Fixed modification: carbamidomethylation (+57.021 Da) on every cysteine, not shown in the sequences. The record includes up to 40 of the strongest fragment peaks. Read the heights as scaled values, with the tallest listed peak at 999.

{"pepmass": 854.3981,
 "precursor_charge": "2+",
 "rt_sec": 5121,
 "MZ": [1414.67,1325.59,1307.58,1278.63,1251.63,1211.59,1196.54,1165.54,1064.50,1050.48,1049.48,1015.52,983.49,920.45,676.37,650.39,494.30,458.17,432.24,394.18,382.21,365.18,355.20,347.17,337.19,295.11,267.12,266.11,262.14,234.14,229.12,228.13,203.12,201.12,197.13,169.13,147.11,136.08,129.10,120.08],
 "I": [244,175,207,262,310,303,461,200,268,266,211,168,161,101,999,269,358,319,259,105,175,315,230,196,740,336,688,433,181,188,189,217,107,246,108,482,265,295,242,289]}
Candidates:
1) EGPVQFEEDPFGLDK via the M+1 peak (0.80)
2) EGPVQ[+0.9840]FEEDPFGLDK (0.05)
A deamidated peptide is hard to tell from a heavier isotope of the unmodified one.
Protein: SNW domain-containing protein 1 (SNW1, Q13573)
Position in protein: 489-503
Species: Homo sapiens
Identified fragments (best match): immonium F at 120.08, y1-H2O at 129.10, y1 at 147.11, y2 at 262.14, b3-H2O at 266.11, b4-H2O at 365.18, int GPVQ at 382.21, y4 at 432.24, y6 at 676.37, y8 at 920.45, y9 at 1049.48, y9 M+1 at 1050.48, y10 at 1196.54, y11-NH3 at 1307.58

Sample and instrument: Taxonomy: Homo sapiens. Digestion was done with trypsin. Fragmentation mode: HCD.